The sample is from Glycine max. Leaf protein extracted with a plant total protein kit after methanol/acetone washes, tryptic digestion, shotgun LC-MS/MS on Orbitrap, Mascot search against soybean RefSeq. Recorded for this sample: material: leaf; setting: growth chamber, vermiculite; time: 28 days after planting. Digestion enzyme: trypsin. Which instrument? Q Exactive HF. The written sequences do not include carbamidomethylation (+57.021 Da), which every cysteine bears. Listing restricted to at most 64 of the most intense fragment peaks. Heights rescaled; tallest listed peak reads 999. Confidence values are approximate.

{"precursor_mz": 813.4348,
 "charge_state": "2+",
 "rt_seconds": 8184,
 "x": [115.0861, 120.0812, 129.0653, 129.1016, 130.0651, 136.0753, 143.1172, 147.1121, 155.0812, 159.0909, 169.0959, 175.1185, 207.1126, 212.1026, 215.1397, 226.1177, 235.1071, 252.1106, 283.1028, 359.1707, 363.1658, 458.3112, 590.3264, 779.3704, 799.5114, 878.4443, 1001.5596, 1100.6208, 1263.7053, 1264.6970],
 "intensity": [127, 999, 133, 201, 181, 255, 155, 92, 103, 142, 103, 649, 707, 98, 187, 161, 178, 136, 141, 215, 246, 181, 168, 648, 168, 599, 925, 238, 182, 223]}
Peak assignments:
y1	175.12
y4	458.31
y7	799.51
y9	1001.56
y10	1100.62
y11	1263.71
b2	235.11
b3	363.17
a2	207.11
imm. F	120.08
imm. Y	136.08
Proposed peptides:
- SFQYVSDLVEGLIR	fairly high
Formula: C74H116N18O23
Calculated mass: 1624.8461 Da
Mass error: +5.5 ppm
Matched intensity: 55%
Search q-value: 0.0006
Neutral mass: 1624.855 Da
Order not fixed by the main ion series: S1-F2, S6-D7, L8-E10, G11-I13